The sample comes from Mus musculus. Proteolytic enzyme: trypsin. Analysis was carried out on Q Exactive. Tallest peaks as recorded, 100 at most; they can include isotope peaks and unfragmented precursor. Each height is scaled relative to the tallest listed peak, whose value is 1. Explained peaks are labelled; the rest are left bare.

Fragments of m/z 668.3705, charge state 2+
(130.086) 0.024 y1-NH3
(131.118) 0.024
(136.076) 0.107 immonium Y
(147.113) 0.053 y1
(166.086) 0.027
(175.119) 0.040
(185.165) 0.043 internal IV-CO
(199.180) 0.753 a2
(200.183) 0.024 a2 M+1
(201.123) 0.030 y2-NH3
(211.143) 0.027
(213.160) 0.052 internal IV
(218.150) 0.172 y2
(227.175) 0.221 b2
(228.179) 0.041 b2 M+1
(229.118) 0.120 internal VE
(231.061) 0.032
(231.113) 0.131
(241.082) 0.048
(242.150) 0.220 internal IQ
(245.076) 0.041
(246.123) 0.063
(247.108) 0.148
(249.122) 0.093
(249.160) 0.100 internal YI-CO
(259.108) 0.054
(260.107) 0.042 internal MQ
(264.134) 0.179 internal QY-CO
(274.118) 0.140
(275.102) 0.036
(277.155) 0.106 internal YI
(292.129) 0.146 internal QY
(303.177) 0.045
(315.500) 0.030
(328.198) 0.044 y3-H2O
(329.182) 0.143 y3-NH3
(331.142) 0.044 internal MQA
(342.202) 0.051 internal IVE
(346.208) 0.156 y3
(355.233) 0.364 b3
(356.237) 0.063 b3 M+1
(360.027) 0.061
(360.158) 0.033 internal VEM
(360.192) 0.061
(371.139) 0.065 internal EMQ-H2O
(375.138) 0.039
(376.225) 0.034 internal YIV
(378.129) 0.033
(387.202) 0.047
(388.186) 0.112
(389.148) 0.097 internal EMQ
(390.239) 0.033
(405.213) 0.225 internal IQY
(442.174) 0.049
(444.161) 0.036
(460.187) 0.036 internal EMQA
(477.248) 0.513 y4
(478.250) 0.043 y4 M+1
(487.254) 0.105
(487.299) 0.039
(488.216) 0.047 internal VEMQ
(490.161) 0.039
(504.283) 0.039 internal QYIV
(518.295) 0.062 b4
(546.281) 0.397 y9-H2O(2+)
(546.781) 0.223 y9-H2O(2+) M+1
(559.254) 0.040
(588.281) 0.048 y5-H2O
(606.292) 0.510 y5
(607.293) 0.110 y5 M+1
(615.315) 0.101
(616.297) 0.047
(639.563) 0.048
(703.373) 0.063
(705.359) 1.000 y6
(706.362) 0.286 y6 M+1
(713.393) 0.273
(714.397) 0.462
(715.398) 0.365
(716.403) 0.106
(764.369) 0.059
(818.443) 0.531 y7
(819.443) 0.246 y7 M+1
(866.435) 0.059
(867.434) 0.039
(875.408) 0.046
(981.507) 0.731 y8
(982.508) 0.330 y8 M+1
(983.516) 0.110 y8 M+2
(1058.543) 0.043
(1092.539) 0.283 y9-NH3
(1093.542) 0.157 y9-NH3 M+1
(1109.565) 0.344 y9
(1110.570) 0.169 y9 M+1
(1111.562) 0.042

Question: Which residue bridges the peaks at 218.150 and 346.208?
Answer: Delta = 128.058; match: glutamine (Q) (residue mass 128.059).

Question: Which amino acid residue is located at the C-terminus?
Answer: Lysine, i.e. K.

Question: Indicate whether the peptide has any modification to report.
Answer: No.

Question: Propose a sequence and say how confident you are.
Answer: IIQYIVEMQAK
Conf.: 99%

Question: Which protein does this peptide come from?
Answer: Titin (Ttn, A2ASS6), residues 24951 to 24961; number of other genes with the same peptide: 1.